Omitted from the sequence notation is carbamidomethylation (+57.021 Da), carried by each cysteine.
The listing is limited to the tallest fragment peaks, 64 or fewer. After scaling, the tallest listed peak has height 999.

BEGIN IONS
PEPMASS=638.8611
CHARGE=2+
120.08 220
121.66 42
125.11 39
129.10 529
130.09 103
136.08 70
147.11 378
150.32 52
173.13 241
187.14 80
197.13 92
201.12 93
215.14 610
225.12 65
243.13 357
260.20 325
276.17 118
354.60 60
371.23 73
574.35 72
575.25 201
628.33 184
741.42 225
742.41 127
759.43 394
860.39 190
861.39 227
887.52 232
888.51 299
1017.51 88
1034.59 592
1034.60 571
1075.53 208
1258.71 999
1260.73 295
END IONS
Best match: ELFKQLEELK - firm
Modified residues: none
Elemental formula: C59H97N13O18
Monoisotopic mass: 1275.7075 Da
Measured neutral mass: 1275.708 Da
Assignments: 120.08: Imm-F, 129.10: y1-18, 130.09: y1-17, 147.11: y1, 215.14: a2, 225.12: b2-18, 243.13: b2, 260.20: y2, 276.17: int FK, 371.23: y3-18, 574.35: y9^2, 628.33: b5-18, 741.42: b6-18, 742.41: b6-17, 759.43: b6, 887.52: y7, 1017.51: b8, 1034.59: y8

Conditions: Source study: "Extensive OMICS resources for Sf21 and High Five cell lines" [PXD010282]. Organisms in this study: Spodoptera frugiperda and Trichoplusia ni. Experimental condition: strain: High Five; material: cells; extract: tryptic peptides, high pH reversed-phase prefractionated; method: MaxQuant Andromeda peak list, HCD FTMS. The peptides result from digestion with trypsin. Fragment m/z values are singly charged equivalents where a charge could be assigned, and as recorded otherwise.